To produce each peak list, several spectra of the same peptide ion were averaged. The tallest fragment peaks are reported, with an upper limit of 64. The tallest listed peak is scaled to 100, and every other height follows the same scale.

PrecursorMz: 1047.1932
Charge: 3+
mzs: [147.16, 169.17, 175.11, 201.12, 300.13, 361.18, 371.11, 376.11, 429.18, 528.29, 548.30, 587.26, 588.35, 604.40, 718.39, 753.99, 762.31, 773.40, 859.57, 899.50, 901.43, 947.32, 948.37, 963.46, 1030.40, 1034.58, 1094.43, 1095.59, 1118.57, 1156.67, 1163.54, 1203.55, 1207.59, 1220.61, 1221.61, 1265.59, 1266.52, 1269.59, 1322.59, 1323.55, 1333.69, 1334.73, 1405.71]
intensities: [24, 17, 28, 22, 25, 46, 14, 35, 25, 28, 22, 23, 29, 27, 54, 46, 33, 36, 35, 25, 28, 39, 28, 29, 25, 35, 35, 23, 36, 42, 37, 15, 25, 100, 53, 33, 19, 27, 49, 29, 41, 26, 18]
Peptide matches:
1) AVGSTGM[Oxidation]AAGQFLDLAGATALGEAEVM[Oxidation]QVLTK (prob. 90%)
Elemental formula: C134H223N35O47S2 | Intensity explained: 64% | Bond coverage: 14 of 31 | Residues the ladder does not order: A1-A9, G10-Q11, L15-A16, G17-A20, E25-M27, Q28-V29, L30-T31
Fragment ions: 147.16 y1 +K | 361.18 y3 +LT | 588.35 y5 +QV | 963.46 y8 +EVM[Oxidation] | 1034.58 y9 +A | 1163.54 y10 +E | 1220.61 y11 +G | 1333.69 y12 +L | 762.31 b9 | 947.32 b11 +GQ | 1094.43 b12 +F | 1207.59 b13 +L | 604.40 b13^2 | 1322.59 b14 +D | 753.99 b16^2 +LA | 773.40 b17-H2O^2 | 859.57 b19-H2O^2 | 718.39 y6-NH3 or b15^2 | 1203.55 y11-NH3 or b26^2 | 948.37 b11+i | 1095.59 b12+i | 1221.61 y11+i | 1323.55 b14+i | 1334.73 y12+i

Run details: Origin (species): Zea mays. Method used for fragmentation: HCD. Fragment masses are of low resolution, good to about 0.5 m/z.